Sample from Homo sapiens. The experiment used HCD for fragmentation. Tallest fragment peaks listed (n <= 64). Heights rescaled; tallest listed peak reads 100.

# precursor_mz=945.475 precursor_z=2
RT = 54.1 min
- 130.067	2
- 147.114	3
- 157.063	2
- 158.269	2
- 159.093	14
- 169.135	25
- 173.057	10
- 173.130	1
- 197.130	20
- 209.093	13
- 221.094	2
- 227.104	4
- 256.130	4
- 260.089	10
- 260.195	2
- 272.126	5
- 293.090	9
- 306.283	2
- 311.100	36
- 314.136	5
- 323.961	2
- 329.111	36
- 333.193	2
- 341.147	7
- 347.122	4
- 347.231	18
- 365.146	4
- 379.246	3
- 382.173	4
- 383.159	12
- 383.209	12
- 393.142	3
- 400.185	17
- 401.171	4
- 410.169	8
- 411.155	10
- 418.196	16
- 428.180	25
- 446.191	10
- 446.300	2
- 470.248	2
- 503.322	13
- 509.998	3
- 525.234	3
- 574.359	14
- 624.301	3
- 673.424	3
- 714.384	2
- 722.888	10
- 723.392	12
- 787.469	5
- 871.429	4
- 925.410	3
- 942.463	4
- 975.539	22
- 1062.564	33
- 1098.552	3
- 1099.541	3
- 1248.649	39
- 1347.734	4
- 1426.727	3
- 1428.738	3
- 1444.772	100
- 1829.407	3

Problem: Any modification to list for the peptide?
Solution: Negative.

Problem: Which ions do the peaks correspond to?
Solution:
mz,ion
147.114,y1
260.195,y2
347.231,y3
446.300,y4
503.322,y5
574.359,y6
673.424,y7
787.469,y8
975.539,y10
1062.564,y11
1248.649,y12
1444.772,y14
722.888,y14(2+)
173.057,b2
260.089,b3
347.122,b4
446.191,b5
329.111,b4-H2O
428.180,b5-H2O
525.234,b6-H2O
624.301,b7-H2O
418.196,a5
169.135,internal-VP-CO
197.130,internal-VP
383.209,internal-PVW
159.093,imm. W
723.392,y14(2+) isotope

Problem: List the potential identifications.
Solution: GDSSVPVWSGMNVAGVSLK
Conf.: very high, 99%

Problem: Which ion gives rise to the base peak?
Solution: The signal at m/z 1444.772 corresponds to y14, namely the last 14 residues (PVWSGMNVAGVSLK), charge 1+.